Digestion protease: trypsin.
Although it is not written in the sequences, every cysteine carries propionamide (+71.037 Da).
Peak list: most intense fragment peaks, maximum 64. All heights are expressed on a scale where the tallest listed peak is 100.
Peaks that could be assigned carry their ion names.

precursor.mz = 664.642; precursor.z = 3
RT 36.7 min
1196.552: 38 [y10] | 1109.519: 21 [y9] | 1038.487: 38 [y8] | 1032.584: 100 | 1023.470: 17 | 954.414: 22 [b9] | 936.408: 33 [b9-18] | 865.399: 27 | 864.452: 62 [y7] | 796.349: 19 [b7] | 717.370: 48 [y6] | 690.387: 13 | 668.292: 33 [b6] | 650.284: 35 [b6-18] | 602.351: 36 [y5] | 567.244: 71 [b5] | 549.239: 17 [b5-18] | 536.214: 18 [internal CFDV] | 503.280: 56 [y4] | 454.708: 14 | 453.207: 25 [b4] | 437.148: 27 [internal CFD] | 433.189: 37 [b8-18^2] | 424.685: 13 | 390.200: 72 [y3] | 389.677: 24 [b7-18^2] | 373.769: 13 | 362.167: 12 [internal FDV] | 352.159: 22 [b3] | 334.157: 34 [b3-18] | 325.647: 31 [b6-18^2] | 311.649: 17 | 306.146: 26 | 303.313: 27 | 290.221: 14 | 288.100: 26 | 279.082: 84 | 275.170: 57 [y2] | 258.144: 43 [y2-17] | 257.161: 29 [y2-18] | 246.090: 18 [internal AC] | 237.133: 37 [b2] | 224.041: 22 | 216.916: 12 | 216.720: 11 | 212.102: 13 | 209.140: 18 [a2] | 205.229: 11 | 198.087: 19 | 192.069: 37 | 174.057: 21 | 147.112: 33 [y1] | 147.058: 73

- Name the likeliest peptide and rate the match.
  HVDTNTQSACFDVIDQK (confidence 0.99)

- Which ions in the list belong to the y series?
  y1, y2, y3, y4, y5, y6, y7, y8, y9 and y10.

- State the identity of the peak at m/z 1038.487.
  Ion y8 is the peak at m/z 1038.487: the last 8 residues (CFDVIDQK), charge 1+.